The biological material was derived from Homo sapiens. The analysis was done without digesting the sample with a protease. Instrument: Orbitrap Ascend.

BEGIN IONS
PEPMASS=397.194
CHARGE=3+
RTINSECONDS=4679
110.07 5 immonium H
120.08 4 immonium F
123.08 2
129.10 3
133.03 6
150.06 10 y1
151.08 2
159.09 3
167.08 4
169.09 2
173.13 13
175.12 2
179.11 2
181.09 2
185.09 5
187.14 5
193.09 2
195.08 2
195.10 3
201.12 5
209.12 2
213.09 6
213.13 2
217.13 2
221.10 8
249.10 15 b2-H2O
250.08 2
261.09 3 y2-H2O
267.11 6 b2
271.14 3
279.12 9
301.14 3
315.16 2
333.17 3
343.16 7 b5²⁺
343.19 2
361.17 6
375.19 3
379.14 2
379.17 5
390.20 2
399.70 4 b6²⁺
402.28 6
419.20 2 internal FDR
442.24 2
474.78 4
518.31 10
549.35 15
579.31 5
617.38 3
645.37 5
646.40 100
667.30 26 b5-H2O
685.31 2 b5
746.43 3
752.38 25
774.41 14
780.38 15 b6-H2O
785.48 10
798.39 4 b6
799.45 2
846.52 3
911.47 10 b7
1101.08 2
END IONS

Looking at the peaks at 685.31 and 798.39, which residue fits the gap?
Spacing 113.08 -> leucine or isoleucine (L/I), residue mass 113.08.

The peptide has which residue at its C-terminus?
That is methionine (M).

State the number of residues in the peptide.
A total of 9 residues.

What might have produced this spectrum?
EHFDRILEM
Confidence: 99%
Other candidates: none close

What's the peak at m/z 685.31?
The annotation at m/z 685.31 is b5, which stands for the first 5 residues (EHFDR), charge 1+.

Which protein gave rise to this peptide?
Inositol polyphosphate 5-phosphatase K (INPP5K, Q9BT40), residues 162 to 170.

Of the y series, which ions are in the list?
y1.